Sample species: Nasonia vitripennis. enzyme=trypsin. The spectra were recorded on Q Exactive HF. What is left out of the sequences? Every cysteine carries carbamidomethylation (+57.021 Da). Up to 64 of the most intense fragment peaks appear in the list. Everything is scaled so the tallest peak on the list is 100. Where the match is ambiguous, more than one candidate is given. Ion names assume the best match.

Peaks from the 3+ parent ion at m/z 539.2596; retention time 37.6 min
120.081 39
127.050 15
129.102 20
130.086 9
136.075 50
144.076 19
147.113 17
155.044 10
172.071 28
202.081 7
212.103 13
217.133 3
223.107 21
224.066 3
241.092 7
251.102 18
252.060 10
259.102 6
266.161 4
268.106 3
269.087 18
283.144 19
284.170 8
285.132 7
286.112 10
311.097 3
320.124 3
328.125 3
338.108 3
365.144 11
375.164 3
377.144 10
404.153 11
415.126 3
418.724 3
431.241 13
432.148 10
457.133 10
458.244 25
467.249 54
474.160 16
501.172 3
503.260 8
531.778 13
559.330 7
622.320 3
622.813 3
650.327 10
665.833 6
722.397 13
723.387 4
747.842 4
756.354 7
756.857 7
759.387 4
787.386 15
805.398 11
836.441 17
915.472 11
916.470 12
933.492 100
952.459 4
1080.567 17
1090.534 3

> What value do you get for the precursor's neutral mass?
Mass (neutral) 1614.757 Da, computed as (m/z − 1.00728) × 3.

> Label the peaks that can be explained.
* 147.113 = y1
* 284.170 = y2
* 431.241 = y3
* 559.330 = y4
* 722.397 = y5
* 836.441 = y6
* 418.724 = y6 2+
* 933.492 = y7
* 467.249 = y7 2+
* 1080.567 = y8
* 622.320 = y9 2+
* 665.833 = y10 2+
* 172.071 = b2
* 286.112 = b3
* 129.102 = y1-H2O
* 130.086 = y1-NH3
* 266.161 = y2-H2O
* 916.470 = y7-NH3
* 155.044 = b2-NH3
* 268.106 = b3-H2O
* 269.087 = b3-NH3
* 144.076 = a2
* 202.081 = internal NS
* 212.103 = internal PN
* 223.107 = internal SY-CO
* 241.092 = internal GNS-H2O
* 251.102 = internal SY
* 259.102 = internal GNS
* 285.132 = internal FH
* 365.144 = internal NSY
* 375.164 = internal PNY
* 503.260 = internal PNYK
* 650.327 = internal PNYKF
* 787.386 = internal PNYKFH
* 120.081 = F immonium
* 136.075 = Y immonium

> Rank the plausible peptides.
NGNSYFPNYKFHK 99%

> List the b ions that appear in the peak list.
b2 and b3.